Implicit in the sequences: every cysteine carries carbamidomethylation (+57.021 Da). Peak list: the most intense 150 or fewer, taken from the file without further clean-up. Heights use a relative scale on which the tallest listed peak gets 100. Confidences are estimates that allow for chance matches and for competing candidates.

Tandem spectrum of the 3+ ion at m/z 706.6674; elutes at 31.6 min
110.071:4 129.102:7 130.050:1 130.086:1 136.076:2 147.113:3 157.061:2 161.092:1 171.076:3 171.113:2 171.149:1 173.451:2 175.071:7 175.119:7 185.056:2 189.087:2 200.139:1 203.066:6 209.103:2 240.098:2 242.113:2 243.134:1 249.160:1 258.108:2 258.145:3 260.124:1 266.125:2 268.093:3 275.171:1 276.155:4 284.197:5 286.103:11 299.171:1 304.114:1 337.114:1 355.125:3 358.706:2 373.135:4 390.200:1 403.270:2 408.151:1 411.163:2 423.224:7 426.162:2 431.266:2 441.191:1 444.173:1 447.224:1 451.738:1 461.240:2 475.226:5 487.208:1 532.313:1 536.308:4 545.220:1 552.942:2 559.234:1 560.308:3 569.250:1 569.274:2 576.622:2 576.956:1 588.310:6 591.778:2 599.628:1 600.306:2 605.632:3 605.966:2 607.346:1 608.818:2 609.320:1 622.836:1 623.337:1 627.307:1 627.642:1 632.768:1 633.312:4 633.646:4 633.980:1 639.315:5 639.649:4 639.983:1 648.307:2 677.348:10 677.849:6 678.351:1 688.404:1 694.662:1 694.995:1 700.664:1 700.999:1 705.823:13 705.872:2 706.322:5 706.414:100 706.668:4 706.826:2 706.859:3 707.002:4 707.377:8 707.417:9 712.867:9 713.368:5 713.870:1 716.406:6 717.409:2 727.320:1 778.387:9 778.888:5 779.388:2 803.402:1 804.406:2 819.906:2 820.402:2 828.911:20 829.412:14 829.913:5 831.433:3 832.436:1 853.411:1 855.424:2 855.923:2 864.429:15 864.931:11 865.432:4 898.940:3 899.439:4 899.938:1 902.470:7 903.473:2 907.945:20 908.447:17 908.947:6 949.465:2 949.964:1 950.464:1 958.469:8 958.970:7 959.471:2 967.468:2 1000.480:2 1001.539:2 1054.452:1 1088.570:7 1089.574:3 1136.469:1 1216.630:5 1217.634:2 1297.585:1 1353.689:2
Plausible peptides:
  DSTSATMAHQSVADKLNADR 99%
Mods: none
Elemental formula: C84H140N28O34S
Bond coverage: 16 of 19
Protein match: Glutamyl-tRNA(Gln) amidotransferase subunit A (gatA, A0AA86AK34)
Stretches of unproven order: D1-S2, N17-D19
Fragment ions: 175.119 = y1 | 475.226 = y4 | 588.310 = y5 | 716.406 = y6 | 358.706 = y6++ | 831.433 = y7 | 902.470 = y8 | 451.738 = y8++ | 1001.539 = y9 | 1088.570 = y10 | 1216.630 = y11 | 608.818 = y11++ | 1353.689 = y12 | 677.348 = y12++ | 712.867 = y13++ | 778.387 = y14++ | 828.911 = y15++ | 864.429 = y16++ | 907.945 = y17++ | 605.632 = y17+++ | 958.469 = y18++ | 639.315 = y18+++ | 203.066 = b2 | 304.114 = b3 | 559.234 = b11++ | 600.306 = y11-NH3++ | 819.906 = y15-H2O++ | 855.424 = y16-H2O++ | 898.940 = y17-H2O++ | 899.439 = y17-NH3++ | 949.465 = y18-H2O++ | 185.056 = b2-H2O | 286.103 = b3-H2O | 373.135 = b4-H2O | 444.173 = b5-H2O | 545.220 = b6-H2O | 175.071 = a2 | 700.664 = parent-H2O+++ | 706.668 = parent+++ | 161.092 = int. ST-CO | 171.076 = int. ST-H2O | 171.113 = int. VA | 189.087 = int. ST | 209.103 = int. AH | 242.113 = int. TSA-H2O | 258.145 = int. SVA | 260.124 = int. TSA | 266.125 = int. HQ | 299.171 = int. LNA | 441.191 = int. TMAH | 110.071 = imm. H | 605.966 = y17+++ isotope | 609.320 = y11++ isotope | 639.649 = y18+++ isotope | 639.983 = y18+++ 2nd isotope | 677.849 = y12++ isotope | 678.351 = y12++ 2nd isotope | 700.999 = parent-H2O+++ isotope | 707.002 = parent+++ isotope | 713.368 = y13++ isotope | 713.870 = y13++ 2nd isotope | 717.409 = y6 isotope | 778.888 = y14++ isotope | 779.388 = y14++ 2nd isotope | 820.402 = y15-H2O++ isotope | 829.412 = y15++ isotope | 829.913 = y15++ 2nd isotope | 832.436 = y7 isotope | 855.923 = y16-H2O++ isotope | 864.931 = y16++ isotope | 865.432 = y16++ 2nd isotope | 899.938 = y17-NH3++ isotope | 903.473 = y8 isotope | 908.447 = y17++ isotope | 908.947 = y17++ 2nd isotope | 949.964 = y18-H2O++ isotope | 950.464 = y18-H2O++ 2nd isotope | 958.970 = y18++ isotope | 959.471 = y18++ 2nd isotope | 1089.574 = y10 isotope | 1217.634 = y11 isotope

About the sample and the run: Organisms in this study: Sulfurospirillum multivorans and Sulfurospirillum cavolei NBRC 109482. Sample details: material: cells; extract: crude extract, short SDS gel cleanup. Protease for the digest: trypsin. Peptides were fragmented with HCD and the spectra were recorded on Orbitrap Fusion.